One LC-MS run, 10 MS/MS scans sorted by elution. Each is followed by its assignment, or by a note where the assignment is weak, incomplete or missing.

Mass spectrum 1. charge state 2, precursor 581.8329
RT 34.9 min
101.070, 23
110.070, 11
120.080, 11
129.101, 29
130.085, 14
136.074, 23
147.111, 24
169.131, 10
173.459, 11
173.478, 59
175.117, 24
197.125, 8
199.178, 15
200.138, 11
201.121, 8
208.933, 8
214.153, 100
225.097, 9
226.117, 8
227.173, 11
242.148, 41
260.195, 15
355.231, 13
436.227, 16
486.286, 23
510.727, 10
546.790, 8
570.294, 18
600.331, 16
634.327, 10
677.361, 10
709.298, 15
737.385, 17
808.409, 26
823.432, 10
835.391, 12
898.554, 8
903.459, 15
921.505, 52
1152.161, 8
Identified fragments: 101.070 is a1, 110.070 is Imm-H, 129.101 is y1-H2O, 130.085 is y1-NH3, 147.111 is y1, 199.178 is IL-CO internal, 214.153 is a2, 227.173 is IL internal, 242.148 is b2, 260.195 is y2, 355.231 is b3, 436.227 is LAHN internal, 486.286 is y4, 600.331 is y5, 677.361 is b6, 737.385 is y6, 903.459 is b8, 921.505 is y8
Peptide call: [Carbamidomethyl]-AILAHNPEIK (70%)

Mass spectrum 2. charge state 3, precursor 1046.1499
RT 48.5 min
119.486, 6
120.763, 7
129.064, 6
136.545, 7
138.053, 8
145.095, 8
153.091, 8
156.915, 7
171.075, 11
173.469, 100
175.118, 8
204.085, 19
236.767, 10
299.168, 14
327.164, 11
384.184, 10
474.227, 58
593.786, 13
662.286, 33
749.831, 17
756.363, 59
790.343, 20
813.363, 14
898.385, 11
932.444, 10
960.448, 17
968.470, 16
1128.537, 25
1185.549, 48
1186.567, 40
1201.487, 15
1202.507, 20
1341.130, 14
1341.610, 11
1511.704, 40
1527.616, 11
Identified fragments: 129.064 is b2, 171.075 is P[Oxidation]G internal, 175.118 is y1, 299.168 is GLQ internal, 327.164 is P[Oxidation]GGV internal, 384.184 is P[Oxidation]GGVG internal, 474.227 is y4, 662.286 is y6, 756.363 is y16++, 790.343 is y7, 813.363 is b20++, 898.385 is b22++, 960.448 is y9, 1128.537 is y11, 1185.549 is y12, 1511.704 is y16
Peptide call: GAP[Oxidation]GSAGNDGAKGEP[Oxidation]GAAGAP[Oxidation]GGVGPAGLQGMP[Oxidation]GER (30%)

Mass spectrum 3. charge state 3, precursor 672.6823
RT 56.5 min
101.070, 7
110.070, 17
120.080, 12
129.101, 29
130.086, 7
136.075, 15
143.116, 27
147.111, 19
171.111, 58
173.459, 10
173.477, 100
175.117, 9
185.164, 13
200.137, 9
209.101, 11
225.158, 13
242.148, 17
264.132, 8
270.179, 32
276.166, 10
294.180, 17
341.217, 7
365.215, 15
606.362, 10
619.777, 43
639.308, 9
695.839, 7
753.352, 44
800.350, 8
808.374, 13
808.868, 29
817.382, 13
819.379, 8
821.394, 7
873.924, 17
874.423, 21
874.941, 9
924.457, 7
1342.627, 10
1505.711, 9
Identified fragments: 101.070 is Imm-Q, 110.070 is Imm-H, 120.080 is Imm-F, 129.101 is y1-H2O, 130.086 is y1-NH3, 136.075 is Imm-Y, 143.116 is a2, 147.111 is y1, 171.111 is b2, 242.148 is LQ internal, 270.179 is b3, 276.166 is y2-H2O, 294.180 is y2, 341.217 is VLQ internal, 365.215 is y3, 606.362 is y5, 753.352 is y12++, 808.374 is y13-H2O++, 808.868 is y13-NH3++, 817.382 is y13++, 873.924 is y14++, 874.423 is y14++ iso1, 1342.627 is y11, 1505.711 is y12
Peptide call: VAVLQYGNENQH[Carbamidomethyl]QLAFK (60%); VAVLQYGNE[Carbamidomethyl]NQHQLAFK (10%)

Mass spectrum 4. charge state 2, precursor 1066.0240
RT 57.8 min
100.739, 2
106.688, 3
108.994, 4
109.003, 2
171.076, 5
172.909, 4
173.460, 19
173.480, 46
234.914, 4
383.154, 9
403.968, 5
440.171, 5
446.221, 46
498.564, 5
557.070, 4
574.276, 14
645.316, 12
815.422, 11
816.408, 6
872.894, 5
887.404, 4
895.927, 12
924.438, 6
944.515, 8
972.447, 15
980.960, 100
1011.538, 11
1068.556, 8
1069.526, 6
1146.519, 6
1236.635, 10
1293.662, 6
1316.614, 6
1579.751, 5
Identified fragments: 171.076 is P[Oxidation]G internal, 383.154 is P[Oxidation]GPD internal, 440.171 is P[Oxidation]GPDG internal, 446.221 is y4, 574.276 is y6, 645.316 is y7, 815.422 is y9, 887.404 is y20-NH3++, 895.927 is y20++, 924.438 is y21++, 972.447 is y22-NH3++, 980.960 is y22++, 1011.538 is y11, 1068.556 is y12, 1236.635 is y14, 1293.662 is y15, 1316.614 is b15
Peptide call: GLP[Oxidation]GPDGNNGPAGPVGLAGAP[Oxidation]GEK (40%)

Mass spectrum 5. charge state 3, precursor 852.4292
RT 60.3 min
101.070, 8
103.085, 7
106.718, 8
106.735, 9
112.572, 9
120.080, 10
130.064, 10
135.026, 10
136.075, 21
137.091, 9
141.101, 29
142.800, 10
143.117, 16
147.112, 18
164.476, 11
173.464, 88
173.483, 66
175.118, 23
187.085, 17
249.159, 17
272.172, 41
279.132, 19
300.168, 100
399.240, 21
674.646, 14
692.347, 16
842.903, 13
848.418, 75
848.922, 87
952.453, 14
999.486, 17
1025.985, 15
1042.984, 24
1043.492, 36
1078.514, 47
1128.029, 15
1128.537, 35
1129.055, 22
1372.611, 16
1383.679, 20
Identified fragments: 101.070 is Imm-Q, 136.075 is Imm-Y, 175.118 is y1, 272.172 is a2, 300.168 is b2, 399.240 is b3, 692.347 is y12++, 848.418 is y16++, 848.922 is y16++ iso1, 999.486 is y19++, 1042.984 is y20++, 1043.492 is y20++ iso1, 1078.514 is y21++, 1383.679 is y12
Peptide call: LWVASSSQPGSAPVHQTDYSPIAR isolated at M+1 (90%)
Mods: none
Explained intensity: 51%
Bonds covered: 7 of 23
Protein's organism: Labeo rohita
Residues the ladder does not order: L1-W2, S6-Q8, P9-A12, P13-A23

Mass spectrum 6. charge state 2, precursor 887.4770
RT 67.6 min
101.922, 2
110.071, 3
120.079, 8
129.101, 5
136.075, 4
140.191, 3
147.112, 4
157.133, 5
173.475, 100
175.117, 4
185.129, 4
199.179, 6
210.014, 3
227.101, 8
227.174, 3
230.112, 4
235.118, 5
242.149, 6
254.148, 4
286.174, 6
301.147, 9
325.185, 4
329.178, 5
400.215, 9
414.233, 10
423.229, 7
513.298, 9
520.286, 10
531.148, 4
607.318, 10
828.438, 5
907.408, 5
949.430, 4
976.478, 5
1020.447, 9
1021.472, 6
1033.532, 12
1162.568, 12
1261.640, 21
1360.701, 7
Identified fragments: 110.071 is Imm-H, 157.133 is a2, 185.129 is b2, 230.112 is SAA internal, 242.149 is AAV internal, 254.148 is b3-H2O, 286.174 is y3, 325.185 is b4-H2O, 329.178 is SAAV internal, 414.233 is b5, 423.229 is y4, 513.298 is b6, 520.286 is y5, 607.318 is y6, 1033.532 is y11, 1162.568 is y12, 1261.640 is y13, 1360.701 is y14
Peptide call: AISAAVVENGGVVSPHPLG (99%)
Mods: none
Explained intensity: 39%
Bonds covered: 9 of 18
Protein's organism: Labeo rohita
Residues the ladder does not order: A1-I2, S3-A5, N9-V13, P17-G19

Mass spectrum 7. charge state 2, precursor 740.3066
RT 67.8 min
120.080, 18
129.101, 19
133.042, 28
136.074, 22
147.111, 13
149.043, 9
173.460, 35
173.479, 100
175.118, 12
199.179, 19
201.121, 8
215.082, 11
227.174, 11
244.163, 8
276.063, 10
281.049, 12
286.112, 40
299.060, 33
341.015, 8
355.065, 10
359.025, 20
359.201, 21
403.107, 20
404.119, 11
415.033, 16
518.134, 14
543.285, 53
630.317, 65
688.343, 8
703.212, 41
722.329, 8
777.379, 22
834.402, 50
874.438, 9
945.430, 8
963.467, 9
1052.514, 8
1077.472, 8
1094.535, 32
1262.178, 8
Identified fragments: 120.080 is Imm-F, 133.042 is Imm-C(cam), 175.118 is y1, 215.082 is a2, 359.201 is y3, 403.107 is b3, 404.119 is C[Carbamidomethyl]DQ internal, 518.134 is b4, 543.285 is y5, 630.317 is y6, 703.212 is b6, 777.379 is y7, 834.402 is y8, 945.430 is y9-NH3
Peptide call: C[Pyro-carbamidomethyl]VC[Carbamidomethyl]DQGFSPSPSR (75%)

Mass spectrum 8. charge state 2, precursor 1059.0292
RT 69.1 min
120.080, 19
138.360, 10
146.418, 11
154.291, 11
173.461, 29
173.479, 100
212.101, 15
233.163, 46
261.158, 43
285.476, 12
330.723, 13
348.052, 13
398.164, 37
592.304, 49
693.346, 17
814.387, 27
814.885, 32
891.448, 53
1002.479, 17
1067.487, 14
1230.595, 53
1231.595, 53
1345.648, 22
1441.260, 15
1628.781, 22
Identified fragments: 120.080 is Imm-F, 212.101 is PN internal, 233.163 is a2, 261.158 is b2, 398.164 is DPNA internal, 592.304 is y5, 693.346 is y6, 814.387 is y15++, 814.885 is y15++ iso1, 891.448 is y8, 1002.479 is y9-NH3, 1230.595 is y11, 1231.595 is y11 iso1, 1345.648 is y12
Peptide call: FLLDPNADPNQPTTPQGYK isolated at M+1 (90%)
Mods: none
Explained intensity: 66%
Bonds covered: 7 of 18
Residues the ladder does not order: F1-L2, L3-D4, P5-A7, P9-Q11, P12-T13, P15-K19

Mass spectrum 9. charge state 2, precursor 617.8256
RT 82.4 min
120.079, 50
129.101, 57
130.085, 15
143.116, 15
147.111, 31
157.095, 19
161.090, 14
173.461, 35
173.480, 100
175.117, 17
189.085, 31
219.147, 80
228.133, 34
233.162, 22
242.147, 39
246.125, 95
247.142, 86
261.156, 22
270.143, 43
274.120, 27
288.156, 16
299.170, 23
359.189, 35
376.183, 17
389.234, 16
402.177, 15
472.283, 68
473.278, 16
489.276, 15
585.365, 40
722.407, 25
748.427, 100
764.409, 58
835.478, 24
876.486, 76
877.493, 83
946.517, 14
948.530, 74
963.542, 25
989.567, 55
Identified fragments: 120.079 is Imm-F, 129.101 is a1, 130.085 is y1-NH3, 147.111 is y1, 157.095 is b1, 228.133 is b2, 261.156 is y2, 299.170 is b3, 489.276 is y4, 764.409 is y7
Peptide call: [Carbamyl]-LAAATFAGVENK (85%)
Mods: carbamylation on the N-terminus
Explained intensity: 20%
Bonds covered: 7 of 11
Residues the ladder does not order: A4-T5, F6-G8, V9-E10

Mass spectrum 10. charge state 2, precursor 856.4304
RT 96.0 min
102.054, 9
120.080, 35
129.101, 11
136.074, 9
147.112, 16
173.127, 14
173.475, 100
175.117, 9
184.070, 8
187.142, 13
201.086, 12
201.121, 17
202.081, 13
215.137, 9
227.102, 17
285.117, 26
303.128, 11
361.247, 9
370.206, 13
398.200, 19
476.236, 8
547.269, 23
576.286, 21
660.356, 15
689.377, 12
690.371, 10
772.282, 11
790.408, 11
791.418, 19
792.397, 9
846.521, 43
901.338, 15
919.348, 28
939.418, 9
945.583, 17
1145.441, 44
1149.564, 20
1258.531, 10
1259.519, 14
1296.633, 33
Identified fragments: 120.080 is Imm-F, 129.101 is y1-H2O, 147.112 is y1, 184.070 is b2-H2O, 202.081 is b2, 285.117 is b3-H2O, 303.128 is b3, 398.200 is b4-H2O, 476.236 is y4, 547.269 is y5, 660.356 is y6, 939.418 is b8, 1149.564 is y10, 1296.633 is y11
Peptide call: [Carbamidomethyl]-SGTIFDNFLIADDVK (65%)

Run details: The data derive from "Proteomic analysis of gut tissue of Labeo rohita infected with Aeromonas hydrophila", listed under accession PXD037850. The origin of the sample is Labeo rohita. Conditions of this sample: material: intestine tissue; treatment: vehicle (PBS injection); time: 48 hours post infection. The peptides come from proteins digested with trypsin. Spectra from Orbitrap Fusion, fragmentation method HCD.